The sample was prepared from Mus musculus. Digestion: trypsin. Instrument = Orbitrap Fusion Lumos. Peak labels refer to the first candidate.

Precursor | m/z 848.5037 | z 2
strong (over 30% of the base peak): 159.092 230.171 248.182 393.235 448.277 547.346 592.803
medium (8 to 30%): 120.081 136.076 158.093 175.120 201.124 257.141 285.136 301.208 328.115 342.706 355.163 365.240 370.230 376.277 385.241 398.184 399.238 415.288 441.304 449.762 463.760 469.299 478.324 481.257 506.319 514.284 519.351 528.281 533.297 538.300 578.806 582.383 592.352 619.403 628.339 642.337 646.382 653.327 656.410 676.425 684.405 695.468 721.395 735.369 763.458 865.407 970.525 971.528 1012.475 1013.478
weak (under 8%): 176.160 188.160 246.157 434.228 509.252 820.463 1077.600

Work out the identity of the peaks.
376.277 y1, 592.352 y3, 721.395 y4, 820.463 y5, 1077.600 y8, 393.235 b1, 506.319 b2, 619.403 b3, 676.425 b4, 763.458 b5, 365.240 a1, 478.324 a2, 136.076 imm. Y, 230.171 whole tag

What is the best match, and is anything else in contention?
[+229.1629]-YILGSIVESEK[+229.1629] - 99%
Probably mixed in: [+229.1629]-GM[+15.9949]VLLC[+57.0215]DPPYHFPDDLSYR, 3+, precursor 847.41. Ions: 175.120 y1, 434.228 b2, 533.297 b3, 538.300 y4, 646.382 b4, 653.327 y5, 865.407 y7, 1012.475 y8